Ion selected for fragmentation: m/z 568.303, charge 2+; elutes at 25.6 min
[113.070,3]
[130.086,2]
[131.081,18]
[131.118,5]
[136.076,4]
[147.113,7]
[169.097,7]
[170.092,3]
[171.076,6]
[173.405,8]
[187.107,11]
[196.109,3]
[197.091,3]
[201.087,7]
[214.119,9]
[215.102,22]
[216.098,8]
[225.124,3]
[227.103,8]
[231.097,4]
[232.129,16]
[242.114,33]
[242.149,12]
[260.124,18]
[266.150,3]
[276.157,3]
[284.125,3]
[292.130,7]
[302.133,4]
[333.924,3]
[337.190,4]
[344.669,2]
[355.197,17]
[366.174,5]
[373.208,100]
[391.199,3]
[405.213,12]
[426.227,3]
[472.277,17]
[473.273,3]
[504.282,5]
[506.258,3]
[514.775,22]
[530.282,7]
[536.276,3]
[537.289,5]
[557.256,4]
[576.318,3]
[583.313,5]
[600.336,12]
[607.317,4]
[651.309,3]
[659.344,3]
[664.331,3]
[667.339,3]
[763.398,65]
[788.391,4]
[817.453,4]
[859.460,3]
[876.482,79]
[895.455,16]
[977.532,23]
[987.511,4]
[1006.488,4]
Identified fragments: 130.086 = y1-NH3, 131.081 = a1, 136.076 = Imm-Y, 147.113 = y1, 227.103 = int PE, 232.129 = a2, 242.114 = b2-H2O, 260.124 = b2, 276.157 = y2, 292.130 = int YQ, 355.197 = b3-H2O, 373.208 = b3, 391.199 = int YQV, 405.213 = int LYQ, 472.277 = y4, 504.282 = int LYQV, 506.258 = int TLYQ, 536.276 = b4, 583.313 = y5-NH3, 600.336 = y5, 664.331 = b5, 763.398 = b6, 859.460 = y7-NH3, 876.482 = y7, 977.532 = y8
Proposed peptide: (cam)-TTLYQVPEK, 0.85; alternatively none of these, 0.15
Modified residues: carbamidomethylation on the N-terminus; Protein match: Uncharacterized protein (FEAC_24950, A0A0D8FU75); Position in protein: 81-89; Neutral mass: 1134.591 Da; Order not shown by the fragments: none

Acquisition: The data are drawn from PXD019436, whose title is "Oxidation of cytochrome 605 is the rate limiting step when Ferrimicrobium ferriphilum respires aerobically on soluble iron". The sample comes from Ferrimicrobium acidiphilum DSM 19497. Sample conditions: strain: DSM 19497; material: cells. Digestion enzyme: trypsin. Data were collected with HCD fragmentation on Orbitrap Fusion.